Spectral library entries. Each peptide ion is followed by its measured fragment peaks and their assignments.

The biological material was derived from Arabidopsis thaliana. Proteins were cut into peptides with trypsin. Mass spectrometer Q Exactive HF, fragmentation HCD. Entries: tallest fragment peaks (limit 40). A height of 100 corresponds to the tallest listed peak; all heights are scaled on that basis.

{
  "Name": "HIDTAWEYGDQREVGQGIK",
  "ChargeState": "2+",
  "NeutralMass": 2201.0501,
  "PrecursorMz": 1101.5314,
  "mass_to_charge": [223.1553,251.1504,317.2188,348.1670,366.1775,467.2236,502.2990,520.2508,538.2620,696.3469,724.3398,746.9594,853.3846,886.5014,918.9476,943.4216,971.9375,976.4618,996.5599,997.5500,1014.5765,1014.9820,1016.4440,1028.4816,1033.0031,1037.4806,1040.4919,1084.0173,1092.5272,1146.5730,1186.6161,1188.4935,1349.6810,1478.7241,1664.8049,1700.7686,1735.8416,1836.8898,1934.9091,1951.9188],
  "i": [86.8,75.7,15.8,23.9,39.7,17.1,33.7,27.7,47.1,12.4,29.4,15.0,47.6,13.3,32.8,15.8,39.6,54.3,13.2,17.6,100.0,16.7,22.5,51.2,30.5,18.0,15.8,14.3,60.7,42.6,40.0,50.1,56.1,43.8,60.2,13.0,24.7,31.3,12.7,69.0],
  "ion": ["a2","b2","y3","b3-H2O","b3","b4","y5","b5-H2O","b5","a6","b6","","b7","","y16²⁺","b16²⁺","b17²⁺","y17²⁺","y9-H2O","y9-NH3","y9","","b8","b18²⁺","y18²⁺","","","","precursor-H2O²⁺","","y11","b10","y12","y13","y14","b14","y15","y16","","y17"]
}
ID confidence: 99%

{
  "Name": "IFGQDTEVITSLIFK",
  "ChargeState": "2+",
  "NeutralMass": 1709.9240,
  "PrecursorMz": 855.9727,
  "mass_to_charge": [147.1128,169.0611,186.0876,205.0974,233.1649,244.0929,261.1601,284.0879,294.1814,301.1149,318.1813,328.1140,330.1664,333.1562,335.2077,346.1241,407.2658,415.2550,445.1928,448.1828,520.3494,531.2068,558.2800,561.2685,607.3818,688.3814,708.4301,821.5135,841.4294,890.4229,920.5823,1026.5083,1049.6240,1150.6724,1247.6899,1265.6981,1393.7632,1433.7491,1450.7791,1597.8544],
  "i": [11.8,5.7,14.4,6.8,100.0,5.8,43.1,6.7,35.9,13.3,10.6,6.4,5.3,15.1,10.9,7.1,16.0,9.0,7.9,16.0,10.3,5.2,6.8,5.4,22.5,5.8,44.1,56.1,8.9,7.0,42.4,6.8,29.5,34.4,6.1,48.8,5.6,7.1,57.0,5.7],
  "ion": ["y1","","internal GQ","internal FG","a2","internal QD","b2","","y2","internal GQD","b3","internal DTE-H2O","internal TEV","internal FGQ","","internal DTE","y3","internal ITSL","internal DTEV","internal FGQD","y4","","","b5","y5","y12-H2O²⁺","y6","y7","","b8","y8","","y9","y10","y11-H2O","y11","y12","y13-NH3","y13","y14"]
}
ID confidence: 99%

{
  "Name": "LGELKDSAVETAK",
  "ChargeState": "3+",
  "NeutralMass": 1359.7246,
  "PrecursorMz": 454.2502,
  "mass_to_charge": [143.1179,147.1127,171.1129,175.1190,181.0966,187.0712,197.1287,215.1390,218.1501,235.1069,242.1863,275.1711,286.1397,300.1561,312.1801,319.1980,369.1729,418.7053,425.2640,430.2305,448.2419,474.7538,475.2431,529.3096,531.2968,533.3083,547.3094,615.3206,618.3503,622.3097,624.3283,670.3470,680.3810,705.3779,720.3089,734.3943,737.3362,802.3912,820.4046,948.4974],
  "i": [67.1,19.8,24.9,26.9,5.3,9.5,8.2,5.7,13.9,8.5,7.4,5.8,10.6,6.0,12.9,13.5,8.9,5.8,7.4,6.7,14.0,11.6,24.1,6.5,10.0,6.4,14.2,5.9,6.8,36.0,30.6,6.8,6.3,13.5,6.8,8.2,100.0,6.0,36.1,13.5],
  "ion": ["a2","y1","b2","","","internal GE","","","y2","","internal LK","","","b3","","y3","","","","y4-H2O","y4","y9²⁺","","","y10²⁺","","y5","y12-H2O²⁺","y6","","y12²⁺","","","y7","","","","y8-H2O","y8","y9"]
}
ID confidence: 99%

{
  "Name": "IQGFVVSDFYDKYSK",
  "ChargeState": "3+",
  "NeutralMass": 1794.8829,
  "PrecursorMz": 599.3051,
  "mass_to_charge": [147.1128,171.1492,177.1022,186.0874,187.1441,205.0971,208.0961,215.1391,219.1493,225.1234,233.1647,234.1450,242.1497,244.1656,251.1220,299.1713,304.1654,333.1560,387.2029,397.2088,415.1972,475.7335,525.3038,576.7642,626.2986,640.3300,675.8321,721.3934,777.8799,803.3921,833.3920,919.3724,937.4210,950.4626,982.5102,999.5279,1065.4832,1152.5217,1251.5896,1350.6602],
  "i": [16.6,17.6,32.3,13.1,62.2,56.8,13.4,16.0,12.1,24.4,13.8,17.8,35.9,18.4,23.8,13.5,61.1,20.1,26.9,15.7,19.1,12.5,25.9,24.4,30.1,24.4,11.8,12.0,14.0,31.4,15.3,13.0,19.1,27.7,25.3,12.5,27.9,100.0,48.3,12.3],
  "ion": ["y1","","internal GF-CO","internal QG","","internal GF","","","","b2-NH3","","y2","b2","","","b3","internal GFV","internal QGF","","y3","","y7²⁺","y4","y9²⁺","y10²⁺","y5","y11²⁺","","y13²⁺","y6","y14-NH3²⁺","","","y7","","","y8","y9","y10","y11"]
}
ID confidence: 99%

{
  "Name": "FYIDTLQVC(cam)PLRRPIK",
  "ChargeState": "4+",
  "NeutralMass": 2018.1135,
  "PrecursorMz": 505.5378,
  "mass_to_charge": [143.1180,147.1127,173.1285,183.1126,201.1232,217.0818,229.1179,249.1597,258.1446,276.1560,283.1438,308.1059,311.1387,312.1537,330.1623,346.1391,389.2403,405.2135,421.1905,440.2999,456.2653,502.3223,520.3141,561.3229,561.8170,569.8427,616.8544,624.8731,625.3648,633.8768,662.3521,671.8399,690.4199,734.4177,734.9084,740.9414,789.4471,798.4560,809.4224,862.5682],
  "i": [9.7,6.7,100.0,5.2,19.1,5.7,6.7,10.2,5.8,6.0,37.2,13.4,18.3,6.6,6.3,5.3,10.4,7.6,18.5,6.2,5.5,10.2,14.5,10.9,7.1,65.3,6.9,5.6,36.7,73.2,17.0,9.3,14.4,6.0,6.6,18.9,7.9,35.1,67.0,6.5],
  "ion": ["","y1","","","","internal DT","internal ID","","","","a2","","b2","","","","","","","y7²⁺","","","y8²⁺","","","y9²⁺","","","y10-NH3²⁺","y10²⁺","","","y11²⁺","","","y12²⁺","y13-H2O²⁺","y13²⁺","","y7-NH3"]
}
ID confidence: 99%

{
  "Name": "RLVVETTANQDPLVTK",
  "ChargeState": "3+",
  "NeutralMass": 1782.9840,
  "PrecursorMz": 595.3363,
  "mass_to_charge": [147.1128,173.1286,175.1194,211.1439,225.0981,248.1604,347.2295,369.2613,382.2274,391.2338,468.3286,513.3151,524.2699,529.3105,557.3667,567.7864,568.2872,588.6281,597.3724,636.3173,636.8192,672.3940,680.4115,687.3406,698.4213,715.8813,716.1262,755.4421,771.4783,781.4572,783.4283,799.4699,800.4614,842.5180,870.5052,897.4684,914.4932,933.5161,985.5366,1062.5565],
  "i": [21.2,15.7,21.3,20.5,14.8,44.8,20.5,23.2,30.3,21.7,50.3,16.1,17.8,23.2,100.0,29.0,53.0,21.4,65.9,18.3,33.8,31.9,43.0,27.1,30.1,16.9,15.7,14.6,17.3,41.9,15.3,39.9,25.3,17.7,33.3,16.3,42.0,26.5,24.6,24.7],
  "ion": ["y1","","","internal PL","","y2","y3","b3","","b7-H2O²⁺","b4","","","","y5","","","","b5","","","y6","b6-H2O","","b6","","","","a7","b7-H2O","y7-NH3","b7","","","b8","y8-NH3","y8","","y9",""]
}
ID confidence: 99%